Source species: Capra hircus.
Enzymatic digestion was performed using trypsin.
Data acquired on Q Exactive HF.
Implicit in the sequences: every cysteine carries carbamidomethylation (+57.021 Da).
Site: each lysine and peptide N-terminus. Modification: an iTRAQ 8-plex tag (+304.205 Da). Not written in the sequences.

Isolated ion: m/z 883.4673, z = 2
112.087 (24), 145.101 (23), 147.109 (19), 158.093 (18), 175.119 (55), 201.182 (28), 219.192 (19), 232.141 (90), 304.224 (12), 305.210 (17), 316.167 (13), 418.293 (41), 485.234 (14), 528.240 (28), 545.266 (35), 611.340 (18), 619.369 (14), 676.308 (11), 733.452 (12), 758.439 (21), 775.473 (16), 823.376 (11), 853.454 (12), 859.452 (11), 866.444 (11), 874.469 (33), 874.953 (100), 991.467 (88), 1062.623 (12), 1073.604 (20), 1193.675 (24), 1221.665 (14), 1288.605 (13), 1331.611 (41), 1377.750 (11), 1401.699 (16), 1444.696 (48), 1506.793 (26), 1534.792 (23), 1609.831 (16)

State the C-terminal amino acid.
R, that is, arginine.

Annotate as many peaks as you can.
112.09	R-NH3 immonium
158.09	y1-NH3
175.12	y1
232.14	y2
305.21	intact tag
316.17	internal PAF
418.29	b1
528.24	y5-NH3
545.27	y5
611.34	b8²⁺
619.37	b3
676.31	y6
758.44	b4-NH3
775.47	b4
823.38	y7
874.47	p-H2O²⁺
874.95	p-NH3²⁺
991.47	y9
1073.60	b7-NH3
1193.68	a8
1221.67	b8
1331.61	y12-NH3
1506.79	a11
1534.79	b11

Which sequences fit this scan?
LSNRPAFMPSEGR
Confidence: 99%
Runners-up: n/a

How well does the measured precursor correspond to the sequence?
Theoretical m/z 883.4697; mass error -2.7 ppm.

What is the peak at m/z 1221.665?
The peak at m/z 1221.665 is the ion b8, which here means the first 8 residues (LSNRPAFM), charge 1+.